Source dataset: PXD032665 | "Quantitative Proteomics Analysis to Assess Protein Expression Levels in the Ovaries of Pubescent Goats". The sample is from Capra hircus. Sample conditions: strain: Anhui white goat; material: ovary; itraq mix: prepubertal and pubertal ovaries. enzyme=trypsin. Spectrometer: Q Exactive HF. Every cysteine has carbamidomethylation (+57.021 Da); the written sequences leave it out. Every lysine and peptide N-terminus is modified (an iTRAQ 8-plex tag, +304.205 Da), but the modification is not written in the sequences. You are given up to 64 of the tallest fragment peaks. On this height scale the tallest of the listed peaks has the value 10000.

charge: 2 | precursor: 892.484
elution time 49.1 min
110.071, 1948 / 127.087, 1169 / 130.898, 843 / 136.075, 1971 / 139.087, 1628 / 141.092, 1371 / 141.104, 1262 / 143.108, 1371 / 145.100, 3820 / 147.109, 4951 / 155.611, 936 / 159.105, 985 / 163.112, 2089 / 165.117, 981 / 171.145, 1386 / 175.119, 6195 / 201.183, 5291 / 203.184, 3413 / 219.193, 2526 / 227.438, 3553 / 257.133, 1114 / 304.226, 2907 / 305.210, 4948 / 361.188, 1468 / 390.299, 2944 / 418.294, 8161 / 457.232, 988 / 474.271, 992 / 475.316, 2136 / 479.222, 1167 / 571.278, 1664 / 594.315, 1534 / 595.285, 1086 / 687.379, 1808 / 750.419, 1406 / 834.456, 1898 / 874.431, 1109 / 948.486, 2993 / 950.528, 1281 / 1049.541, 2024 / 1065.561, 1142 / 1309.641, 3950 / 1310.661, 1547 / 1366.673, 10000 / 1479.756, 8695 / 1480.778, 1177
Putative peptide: IGPYTNFVNIGER [0.99]
Explained intensity: 43%
Order not fixed by the main ion series: P3-Y4, V8-N9, G11-E12
Fragment assignments: 136.075 = immonium Y, 175.119 = y1, 361.188 = y3, 390.299 = a1, 418.294 = b1, 457.232 = y4-NH3, 474.271 = y4, 475.316 = b2, 571.278 = y5-NH3, 687.379 = y6, 834.456 = y7, 948.486 = y8, 950.528 = b6, 1049.541 = y9, 1309.641 = y11, 1366.673 = y12